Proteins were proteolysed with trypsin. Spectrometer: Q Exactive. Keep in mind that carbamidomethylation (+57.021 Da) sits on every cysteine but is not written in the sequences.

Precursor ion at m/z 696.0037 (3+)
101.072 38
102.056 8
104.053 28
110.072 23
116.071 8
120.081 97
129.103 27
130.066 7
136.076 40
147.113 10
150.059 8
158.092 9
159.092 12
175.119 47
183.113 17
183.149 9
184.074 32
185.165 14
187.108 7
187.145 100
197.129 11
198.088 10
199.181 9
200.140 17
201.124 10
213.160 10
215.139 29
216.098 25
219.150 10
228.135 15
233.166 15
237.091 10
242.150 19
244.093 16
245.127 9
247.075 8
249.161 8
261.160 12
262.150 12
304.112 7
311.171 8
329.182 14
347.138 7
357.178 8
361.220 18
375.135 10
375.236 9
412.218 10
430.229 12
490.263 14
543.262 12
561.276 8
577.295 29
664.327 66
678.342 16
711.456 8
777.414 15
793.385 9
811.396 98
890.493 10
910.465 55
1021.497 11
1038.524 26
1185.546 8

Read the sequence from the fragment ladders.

The precursor at m/z 696.0037, charge 3+, has a neutral mass of 2084.989 Da.

y series read C-terminus first; origin at water plus a proton (19.018):
y1 175.119: +156.101 = R
y2 262.150: +87.031 = S
y3 361.220: +99.070 = V
y4 490.263: +129.043 = E
y5 577.295: +87.032 = S
y6 664.327: +87.032 = S
y7 811.396: +147.069 = F
y8 910.465: +99.069 = V
y9 1038.524: +128.059 = Q
Interval from the last y ion to the full peptide (MH+): 1047.47 = a gap that this step does not resolve

b-ion ladder, read starting at the N-terminus, from a single proton (1.007):
b2 215.139: +214.132 = maybe L/I + T; order not shown
b3 329.182: +114.043 = N
b4 430.229: +101.047 = T
b5 561.276: +131.047 = M

From b 561.276, y 1038.524 and the neutral mass: 487.20 = a gap that this step does not resolve

Putting the steps together: (214.132 Da)NTM(487.20 Da)QVFSSEVSR. This is not a full sequence.

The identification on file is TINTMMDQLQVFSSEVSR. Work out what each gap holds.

Gap 214.132 -> TI (214.132)
Gap 487.20 -> MDQL (487.210)
Whole peptide: calculated 2084.987 Da, measured 2084.989.

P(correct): 0.99
Marked peaks: immonium Q at 101.072, immonium E at 102.056, immonium M at 104.053, immonium F at 120.081, y1-NH3 at 158.092, y1 at 175.119, VS internal at 187.108, a2 at 187.145, b2-H2O at 197.129, NT-H2O internal at 198.088, IN-CO internal at 200.140, b2 at 215.139, NT internal at 216.098, IN internal at 228.135, QL internal at 242.150, DQ internal at 244.093, y2-NH3 at 245.127, MD internal at 247.075, y2 at 262.150, SSE internal at 304.112, b3-H2O at 311.171, b3 at 329.182, NTM internal at 347.138, DQL internal at 357.178, y3 at 361.220, MDQ internal at 375.135, b4-H2O at 412.218, b4 at 430.229, y4 at 490.263, b5-H2O at 543.262, b5 at 561.276, y5 at 577.295, y6 at 664.327, y7-H2O at 793.385, y7 at 811.396, y8 at 910.465, y9-NH3 at 1021.497, y9 at 1038.524